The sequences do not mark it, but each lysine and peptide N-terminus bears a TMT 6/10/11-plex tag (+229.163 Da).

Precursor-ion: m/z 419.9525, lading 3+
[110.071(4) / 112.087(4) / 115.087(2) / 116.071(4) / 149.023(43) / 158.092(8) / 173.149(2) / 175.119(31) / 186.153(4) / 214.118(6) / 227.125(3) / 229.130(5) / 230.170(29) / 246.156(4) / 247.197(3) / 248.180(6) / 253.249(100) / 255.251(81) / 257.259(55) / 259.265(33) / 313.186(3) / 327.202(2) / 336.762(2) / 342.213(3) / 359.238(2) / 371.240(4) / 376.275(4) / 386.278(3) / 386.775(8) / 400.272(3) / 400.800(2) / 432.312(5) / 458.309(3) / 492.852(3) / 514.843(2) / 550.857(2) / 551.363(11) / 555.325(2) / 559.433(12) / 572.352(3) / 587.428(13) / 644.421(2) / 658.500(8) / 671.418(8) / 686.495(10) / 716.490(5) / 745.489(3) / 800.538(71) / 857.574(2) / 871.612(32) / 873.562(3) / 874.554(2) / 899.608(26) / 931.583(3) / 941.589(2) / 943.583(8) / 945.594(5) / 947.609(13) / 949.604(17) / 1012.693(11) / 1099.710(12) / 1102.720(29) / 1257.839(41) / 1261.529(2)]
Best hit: KVNVLAR
Confidence: almost certain, 99%
Mods: only the fixed ones | Monoisotopic mass: 1256.8334 Da | Share of listed intensity explained: 40% | Neutral mass: 1256.836 Da | Residues whose order the peaks leave open: none
What each peak is: {"112.087": "imm R-17", "158.092": "y1-17", "175.119": "y1", "229.130": "y2-17", "230.170": "intact tag", "246.156": "y2", "313.186": "internal VNV", "327.202": "internal NVL", "342.213": "y3-17", "359.238": "y3", "458.309": "y4", "555.325": "y5-17", "559.433": "a1", "572.352": "y5", "587.428": "b1", "658.500": "a2", "671.418": "y6", "686.495": "b2", "800.538": "b3", "871.612": "a4", "899.608": "b4", "1012.693": "b5", "1257.839": "prec"}

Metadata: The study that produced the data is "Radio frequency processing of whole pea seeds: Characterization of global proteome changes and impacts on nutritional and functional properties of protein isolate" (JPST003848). The sample originates from Lathyrus oleraceus subsp. oleraceus. Recorded for this sample: material: seed protein isolate. Proteins were proteolysed with trypsin. The mass spectrometer used for acquisition was Q Exactive.